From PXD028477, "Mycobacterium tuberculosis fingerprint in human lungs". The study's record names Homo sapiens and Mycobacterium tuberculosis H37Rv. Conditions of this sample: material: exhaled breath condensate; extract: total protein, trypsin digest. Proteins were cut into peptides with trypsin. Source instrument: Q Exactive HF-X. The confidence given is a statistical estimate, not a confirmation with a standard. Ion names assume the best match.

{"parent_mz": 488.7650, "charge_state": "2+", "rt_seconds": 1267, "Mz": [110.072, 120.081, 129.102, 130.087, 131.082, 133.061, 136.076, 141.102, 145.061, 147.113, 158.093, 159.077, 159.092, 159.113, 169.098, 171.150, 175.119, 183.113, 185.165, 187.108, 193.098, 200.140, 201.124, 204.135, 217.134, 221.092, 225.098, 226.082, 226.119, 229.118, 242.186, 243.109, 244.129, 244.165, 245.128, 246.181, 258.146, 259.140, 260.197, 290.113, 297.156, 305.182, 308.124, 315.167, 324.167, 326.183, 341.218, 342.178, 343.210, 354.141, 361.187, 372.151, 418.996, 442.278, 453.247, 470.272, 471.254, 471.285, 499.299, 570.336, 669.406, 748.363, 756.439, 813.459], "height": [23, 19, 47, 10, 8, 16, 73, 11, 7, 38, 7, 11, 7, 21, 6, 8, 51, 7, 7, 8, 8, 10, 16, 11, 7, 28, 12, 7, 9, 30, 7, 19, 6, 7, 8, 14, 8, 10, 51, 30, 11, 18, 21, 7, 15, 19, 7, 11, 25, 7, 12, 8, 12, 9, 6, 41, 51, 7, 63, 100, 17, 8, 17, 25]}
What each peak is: {"y6": 570.336, "imm Y": 136.076, "y5": 499.299, "y1": 175.119, "b3-H2O": 290.113, "b2": 221.092, "y3": 343.210, "y9": 813.459, "int SV-CO": 159.113, "b3": 308.124, "y3-NH3": 326.183, "y8": 756.439, "y7": 669.406, "int PA-CO": 141.102, "y4": 442.278, "int GSV-H2O": 226.119, "int SVA": 258.146, "a2": 193.098, "int SV": 187.108, "int GSVA": 315.167, "y1-NH3": 158.093, "int GS": 145.061, "int PA": 169.098, "int GSV": 244.129}
Top hit: YGSVAGVPAR (almost certain, 99%)
Calculated mass: 975.5138 Da
Mass error: +1.7 ppm
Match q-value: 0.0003
Taxon: Mycobacterium tuberculosis
Observed mass: 975.515 Da
Order taken from the database: P8-A9